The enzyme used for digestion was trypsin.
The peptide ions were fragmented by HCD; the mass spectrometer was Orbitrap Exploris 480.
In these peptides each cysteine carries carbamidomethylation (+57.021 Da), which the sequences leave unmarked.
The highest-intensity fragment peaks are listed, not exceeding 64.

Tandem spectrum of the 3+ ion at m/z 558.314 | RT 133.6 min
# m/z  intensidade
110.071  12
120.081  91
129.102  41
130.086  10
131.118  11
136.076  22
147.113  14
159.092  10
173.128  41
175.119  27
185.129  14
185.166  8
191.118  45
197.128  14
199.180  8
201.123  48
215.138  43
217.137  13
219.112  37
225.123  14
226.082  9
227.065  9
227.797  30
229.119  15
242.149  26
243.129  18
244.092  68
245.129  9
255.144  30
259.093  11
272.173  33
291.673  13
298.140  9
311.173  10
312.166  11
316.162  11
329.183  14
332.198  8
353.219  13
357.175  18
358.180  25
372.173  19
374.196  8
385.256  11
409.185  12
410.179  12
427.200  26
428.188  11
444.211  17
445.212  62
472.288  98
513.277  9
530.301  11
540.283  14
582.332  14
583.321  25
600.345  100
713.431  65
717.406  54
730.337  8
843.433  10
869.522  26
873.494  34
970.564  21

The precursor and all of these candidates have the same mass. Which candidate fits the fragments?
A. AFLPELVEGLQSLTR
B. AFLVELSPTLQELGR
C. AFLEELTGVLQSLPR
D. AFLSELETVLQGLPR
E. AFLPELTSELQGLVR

AFLEELTGVLQSLPR (C).

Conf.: 0.99
Assignments:
immonium F 120.081
SL-CO internal 173.128
y1 175.119
a2 191.118
LT-H2O internal 197.128
SL internal 201.123
LT internal 215.138
b2 219.112
LQ internal 242.149
y2-NH3 255.144
EE internal 259.093
y2 272.173
y5-H2O++ 291.673
LQS-H2O internal 311.173
LQS internal 329.183
b3 332.198
y3 385.256
y4 472.288
y5-H2O 582.332
y5-NH3 583.321
y5 600.345
y6 713.431
b8-H2O 843.433
y8 869.522
y9 970.564